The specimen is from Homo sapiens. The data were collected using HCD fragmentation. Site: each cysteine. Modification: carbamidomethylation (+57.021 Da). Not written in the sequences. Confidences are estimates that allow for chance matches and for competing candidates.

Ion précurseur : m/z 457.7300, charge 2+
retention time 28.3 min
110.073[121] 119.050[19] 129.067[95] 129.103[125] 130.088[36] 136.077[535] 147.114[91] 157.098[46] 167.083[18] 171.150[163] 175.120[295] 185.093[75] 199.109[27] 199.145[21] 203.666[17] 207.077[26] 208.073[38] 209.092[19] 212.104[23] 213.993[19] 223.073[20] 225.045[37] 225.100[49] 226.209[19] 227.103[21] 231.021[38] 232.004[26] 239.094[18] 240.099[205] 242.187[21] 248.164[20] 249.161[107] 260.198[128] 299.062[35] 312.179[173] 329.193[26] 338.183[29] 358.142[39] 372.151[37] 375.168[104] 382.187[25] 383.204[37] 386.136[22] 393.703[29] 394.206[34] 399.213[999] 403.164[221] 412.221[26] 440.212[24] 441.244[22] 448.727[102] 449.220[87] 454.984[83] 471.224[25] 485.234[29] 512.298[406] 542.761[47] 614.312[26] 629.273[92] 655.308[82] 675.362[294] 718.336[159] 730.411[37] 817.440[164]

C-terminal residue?
Arginine (R)

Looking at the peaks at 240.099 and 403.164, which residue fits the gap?
Peak-to-peak difference 163.065; matches tyrosine (Y), residue mass 163.063.

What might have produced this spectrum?
  [-17.0265]-QQYISHR - 95%

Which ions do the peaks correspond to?
110.073	immonium H
136.077	immonium Y
175.120	y1
212.104	a2
223.073	b2-NH3
225.100	int(SH)
240.099	b2
312.179	y2
338.183	y5^2
375.168	a3
382.187	y3-NH3
386.136	b3-NH3
393.703	y6-NH3^2
399.213	y3
403.164	b3
448.727	parent-H2O^2
449.220	parent-NH3^2
512.298	y4
675.362	y5

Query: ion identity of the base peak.
m/z 399.213 is y3: the last 3 residues (SHR), charge 1+.

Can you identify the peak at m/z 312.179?
The annotation at m/z 312.179 is y2, which stands for the last 2 residues (HR), charge 1+.